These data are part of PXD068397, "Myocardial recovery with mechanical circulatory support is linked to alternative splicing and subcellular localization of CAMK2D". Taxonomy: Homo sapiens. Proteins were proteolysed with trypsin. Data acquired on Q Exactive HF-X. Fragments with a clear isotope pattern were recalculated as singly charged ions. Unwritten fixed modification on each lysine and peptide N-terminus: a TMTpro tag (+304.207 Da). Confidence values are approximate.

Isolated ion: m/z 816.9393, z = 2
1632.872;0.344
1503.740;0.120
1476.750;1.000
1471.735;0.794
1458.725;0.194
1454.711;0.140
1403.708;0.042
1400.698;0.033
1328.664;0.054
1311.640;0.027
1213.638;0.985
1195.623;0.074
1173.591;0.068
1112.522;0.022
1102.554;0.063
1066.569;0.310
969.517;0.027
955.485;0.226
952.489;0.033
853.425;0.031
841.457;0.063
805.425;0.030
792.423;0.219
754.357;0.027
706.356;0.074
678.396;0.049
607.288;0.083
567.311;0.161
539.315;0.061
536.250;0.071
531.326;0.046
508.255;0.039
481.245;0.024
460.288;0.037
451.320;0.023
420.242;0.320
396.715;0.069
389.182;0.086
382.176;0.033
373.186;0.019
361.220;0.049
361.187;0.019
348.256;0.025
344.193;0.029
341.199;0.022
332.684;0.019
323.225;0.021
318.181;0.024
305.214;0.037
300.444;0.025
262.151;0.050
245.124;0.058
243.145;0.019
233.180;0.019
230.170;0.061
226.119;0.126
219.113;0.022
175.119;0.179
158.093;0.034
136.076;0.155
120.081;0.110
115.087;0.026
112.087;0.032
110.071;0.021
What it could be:
* DFPQYFAVVSR, probability 99%
Modified residues: only the fixed ones
Mass error: +0.5 ppm
Bond coverage: 10 of 10
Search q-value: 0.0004
Observed mass: 1631.864 Da
Order not shown by the fragments: none
Identified fragments: 112.09 (imm(R-NH3)) | 120.08 (imm(F)) | 136.08 (imm(Y)) | 158.09 (y1-NH3) | 175.12 (y1) | 219.11 (FA internal) | 226.12 (PQ internal) | 245.12 (y2-NH3) | 262.15 (y2) | 305.21 (intact tag) | 318.18 (FAV internal) | 344.19 (y3-NH3) | 361.22 (y3) | 373.19 (FPQ internal) | 382.18 (YFA internal) | 389.18 (PQY internal) | 420.24 (b1) | 460.29 (y4) | 481.25 (YFAV internal) | 531.33 (y5) | 536.25 (FPQY internal) | 539.32 (a2) | 567.31 (b2) | 607.29 (PQYFA internal) | 678.40 (y6) | 706.36 (PQYFAV internal) | 792.42 (b4) | 841.46 (y7) | 952.49 (y8-NH3) | 955.49 (b5) | 969.52 (y8) | 1066.57 (y9) | 1102.55 (b6) | 1173.59 (b7) | 1195.62 (y10-H2O) | 1213.64 (y10) | 1632.87 (p)